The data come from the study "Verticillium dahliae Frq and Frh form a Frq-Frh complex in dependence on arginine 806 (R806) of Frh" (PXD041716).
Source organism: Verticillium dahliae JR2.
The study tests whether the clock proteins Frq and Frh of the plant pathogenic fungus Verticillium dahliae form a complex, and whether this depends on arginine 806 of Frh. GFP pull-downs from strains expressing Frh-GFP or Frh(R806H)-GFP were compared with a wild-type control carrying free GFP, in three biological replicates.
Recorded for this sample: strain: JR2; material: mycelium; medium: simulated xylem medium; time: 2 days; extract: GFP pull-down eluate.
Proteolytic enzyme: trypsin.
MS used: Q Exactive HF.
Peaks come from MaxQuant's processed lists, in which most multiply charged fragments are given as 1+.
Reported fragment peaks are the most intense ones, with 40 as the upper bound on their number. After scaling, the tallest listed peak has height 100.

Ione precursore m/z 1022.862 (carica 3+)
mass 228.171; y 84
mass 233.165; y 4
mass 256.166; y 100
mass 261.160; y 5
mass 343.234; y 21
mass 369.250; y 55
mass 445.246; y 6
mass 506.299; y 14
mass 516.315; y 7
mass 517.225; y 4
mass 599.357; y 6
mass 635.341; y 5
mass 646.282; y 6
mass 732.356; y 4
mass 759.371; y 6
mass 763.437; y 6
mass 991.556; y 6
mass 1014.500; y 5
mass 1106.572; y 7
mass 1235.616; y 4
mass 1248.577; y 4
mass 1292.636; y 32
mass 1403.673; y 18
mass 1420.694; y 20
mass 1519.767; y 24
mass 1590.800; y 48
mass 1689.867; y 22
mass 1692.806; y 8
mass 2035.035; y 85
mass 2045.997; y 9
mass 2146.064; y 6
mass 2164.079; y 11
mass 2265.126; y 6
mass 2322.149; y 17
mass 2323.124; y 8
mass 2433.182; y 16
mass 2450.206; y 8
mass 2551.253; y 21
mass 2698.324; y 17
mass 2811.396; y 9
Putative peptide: (cam)-VVIFTQGTEPTFVAVQGEDEVKEYPVK, 75%
Neutral mass: 3065.564 Da
Ions assigned: 343.234 = y3, 506.299 = y4, 635.341 = y5, 763.437 = y6, 1106.572 = y9, 1235.616 = y10, 1292.636 = y11, 1420.694 = y12, 1519.767 = y13, 1590.800 = y14, 1689.867 = y15, 2035.035 = y18, 2164.079 = y19, 2265.126 = y20, 2322.149 = y21, 2450.206 = y22, 2551.253 = y23, 2698.324 = y24, 2811.396 = y25, 256.166 = b2, 369.250 = b3, 516.315 = b4, 1403.673 = y12-NH3, 2146.064 = y19-H2O, 2433.182 = y22-NH3, 599.357 = b5-H2O, 228.171 = a2, 233.165 = int IF-CO, 261.160 = int IF, 445.246 = int PTFV